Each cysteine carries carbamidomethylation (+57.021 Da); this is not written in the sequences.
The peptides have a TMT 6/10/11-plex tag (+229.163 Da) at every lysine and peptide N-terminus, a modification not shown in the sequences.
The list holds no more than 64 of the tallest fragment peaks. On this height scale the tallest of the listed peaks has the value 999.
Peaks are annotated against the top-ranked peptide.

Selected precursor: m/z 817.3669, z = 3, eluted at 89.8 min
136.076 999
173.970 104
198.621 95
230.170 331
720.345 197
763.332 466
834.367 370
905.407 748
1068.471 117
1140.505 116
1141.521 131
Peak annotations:
ion	m/z
y6	720.35
y9 +YQE	1140.51
b5	763.33
b6 +A	834.37
b7 +A	905.41
b8 +Y	1068.47
immonium Y	136.08
cleaved tag	230.17
Best hit: SSDEDAAYEIYQEACNSLR
Confidence in the match: high, 90%
Modified residues: only the fixed ones
Monoisotopic mass: 2449.0906 Da
Error: -4.8 ppm
Share of listed intensity explained: 91%
Backbone bonds with an ion: 6 of 18
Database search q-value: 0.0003
Protein: Protein disulfide-isomerase A4 (pdia4, Q1ECX9)
Taxon: Danio rerio
Specificity: one end was not made by the enzyme
Order not shown by the fragments: S1-D5, E9-I10, Y11-E13, A14-R19

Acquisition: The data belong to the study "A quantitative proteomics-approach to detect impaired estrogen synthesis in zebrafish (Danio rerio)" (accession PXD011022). This one is from Danio rerio. The sample: material: liver; time: 21 days exposure. Cleaved with trypsin. Measurements were performed with Q Exactive as the instrument.